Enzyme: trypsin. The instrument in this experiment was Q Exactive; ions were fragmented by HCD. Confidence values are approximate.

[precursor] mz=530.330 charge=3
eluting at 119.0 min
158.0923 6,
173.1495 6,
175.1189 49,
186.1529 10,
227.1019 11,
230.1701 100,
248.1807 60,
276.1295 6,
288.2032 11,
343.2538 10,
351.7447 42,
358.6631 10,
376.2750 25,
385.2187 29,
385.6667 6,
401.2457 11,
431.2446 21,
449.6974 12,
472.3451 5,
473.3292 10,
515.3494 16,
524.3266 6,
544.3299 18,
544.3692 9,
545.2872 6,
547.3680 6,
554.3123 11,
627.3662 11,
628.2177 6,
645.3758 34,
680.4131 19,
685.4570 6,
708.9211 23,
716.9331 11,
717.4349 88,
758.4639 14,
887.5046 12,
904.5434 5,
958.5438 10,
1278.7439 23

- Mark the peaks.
  y1-NH3	158.09
y1	175.12
tag ion	230.17
y4++	351.74
b2	431.24
y2-NH3	515.35
parent-H2O+++	524.33
b3	544.33
b4-H2O	627.37
b4	645.38
y4-NH3	685.46
b5	758.46
b6	887.50
b7	958.54

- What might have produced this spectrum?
  - (tmt)-NSLTLEAVK(tmt)R	99%

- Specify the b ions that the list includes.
  b2, b3, b4, b5, b6 and b7.